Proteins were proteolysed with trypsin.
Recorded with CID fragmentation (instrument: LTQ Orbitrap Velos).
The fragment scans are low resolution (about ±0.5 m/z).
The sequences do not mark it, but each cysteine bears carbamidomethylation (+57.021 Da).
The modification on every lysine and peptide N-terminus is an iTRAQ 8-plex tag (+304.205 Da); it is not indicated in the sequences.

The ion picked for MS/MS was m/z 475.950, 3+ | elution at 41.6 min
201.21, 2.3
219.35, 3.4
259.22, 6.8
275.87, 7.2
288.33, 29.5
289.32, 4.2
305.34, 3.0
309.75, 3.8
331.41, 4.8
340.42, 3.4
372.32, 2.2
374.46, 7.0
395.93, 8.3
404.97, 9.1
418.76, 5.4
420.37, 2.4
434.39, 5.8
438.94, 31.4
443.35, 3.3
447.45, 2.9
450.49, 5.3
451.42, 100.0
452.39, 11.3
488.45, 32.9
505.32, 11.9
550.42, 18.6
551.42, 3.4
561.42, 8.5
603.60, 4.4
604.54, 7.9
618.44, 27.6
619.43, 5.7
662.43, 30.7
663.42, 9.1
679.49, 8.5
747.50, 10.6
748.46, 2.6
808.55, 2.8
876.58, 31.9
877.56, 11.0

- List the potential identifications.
  EAIEEVK 99%

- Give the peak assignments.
  y1 451.42, b6(2+) 488.45, b5 876.58, b5(2+) 438.94, y3-17 662.43, b3 618.44, y2 550.42, b2 505.32, y1 isotope 452.39, b5 isotope 877.56, b4 747.50, y4(2+) 404.97, y3-17 isotope 663.42, y3 679.49, y4-18(2+) 395.93, y2(2+) 275.87, b4(2+) 374.46, b3 isotope 619.43, y2 isotope 551.42, y3(2+) 340.42, y4 808.55, b4 isotope 748.46